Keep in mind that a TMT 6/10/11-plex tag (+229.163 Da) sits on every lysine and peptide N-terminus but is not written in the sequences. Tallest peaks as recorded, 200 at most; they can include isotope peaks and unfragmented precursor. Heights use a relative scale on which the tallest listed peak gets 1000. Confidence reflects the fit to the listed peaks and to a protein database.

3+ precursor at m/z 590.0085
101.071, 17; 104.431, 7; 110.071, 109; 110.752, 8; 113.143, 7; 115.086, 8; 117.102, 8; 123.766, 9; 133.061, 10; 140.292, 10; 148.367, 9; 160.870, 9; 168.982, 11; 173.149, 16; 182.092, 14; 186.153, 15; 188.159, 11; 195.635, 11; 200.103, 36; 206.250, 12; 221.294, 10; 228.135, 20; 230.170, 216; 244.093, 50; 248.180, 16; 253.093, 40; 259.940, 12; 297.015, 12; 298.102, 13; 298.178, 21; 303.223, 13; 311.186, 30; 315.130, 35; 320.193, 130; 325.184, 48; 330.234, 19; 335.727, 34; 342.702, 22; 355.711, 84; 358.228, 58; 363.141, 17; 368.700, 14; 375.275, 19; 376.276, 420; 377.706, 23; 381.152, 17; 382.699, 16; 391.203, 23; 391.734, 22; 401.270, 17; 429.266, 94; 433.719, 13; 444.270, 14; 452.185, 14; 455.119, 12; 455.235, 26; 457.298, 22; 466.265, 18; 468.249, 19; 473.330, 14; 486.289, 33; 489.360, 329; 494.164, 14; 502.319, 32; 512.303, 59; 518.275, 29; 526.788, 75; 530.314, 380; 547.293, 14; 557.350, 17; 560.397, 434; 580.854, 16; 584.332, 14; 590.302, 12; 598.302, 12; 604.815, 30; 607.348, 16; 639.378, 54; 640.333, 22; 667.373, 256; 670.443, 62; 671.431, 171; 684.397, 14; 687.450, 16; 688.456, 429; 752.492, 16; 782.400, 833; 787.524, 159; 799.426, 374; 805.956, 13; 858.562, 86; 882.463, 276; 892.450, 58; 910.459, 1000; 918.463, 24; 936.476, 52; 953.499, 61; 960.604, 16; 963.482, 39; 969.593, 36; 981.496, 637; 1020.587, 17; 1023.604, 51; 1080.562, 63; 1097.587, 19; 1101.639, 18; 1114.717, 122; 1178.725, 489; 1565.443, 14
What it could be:
- QATHDQAVQALK | 99%
Molecular formula: C71[13C]8H132N20[15N]2O23; Calculated mass: 1767.0045 Da; Precursor mass error: -0.5 ppm; Share of listed intensity explained: 75%; Cleavages seen: 11 of 11; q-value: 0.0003; Order taken from the database: none
Peak identities:
mz,ion
376.28,y1
489.36,y2
560.40,y3
688.46,y4
787.52,y5
858.56,y6
1101.64,y8
358.23,b1
429.27,b2
530.31,b3
667.37,b4
782.40,b5
910.46,b6
981.50,b7
1080.56,b8
604.82,b9++
640.33,b10++
670.44,y4-H2O
671.43,y4-NH3
969.59,y7-NH3
512.30,b3-H2O
325.18,b4-H2O++
382.70,b5-H2O++
892.45,b6-H2O
963.48,b7-H2O
330.23,a1
401.27,a2
502.32,a3
639.38,a4
882.46,a6
953.50,a7
584.33,parent-NH3+++
200.10,QA internal
228.14,VQ internal
244.09,DQ internal
253.09,HD internal
315.13,DQA internal
381.15,HDQ internal
452.19,HDQA internal
101.07,Imm-Q
110.07,Imm-H
230.17,tag ion

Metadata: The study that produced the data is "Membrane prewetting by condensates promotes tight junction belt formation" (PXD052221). Taxon: Canis lupus familiaris. Cleavage enzyme: trypsin. MS instrument: Orbitrap Fusion Lumos.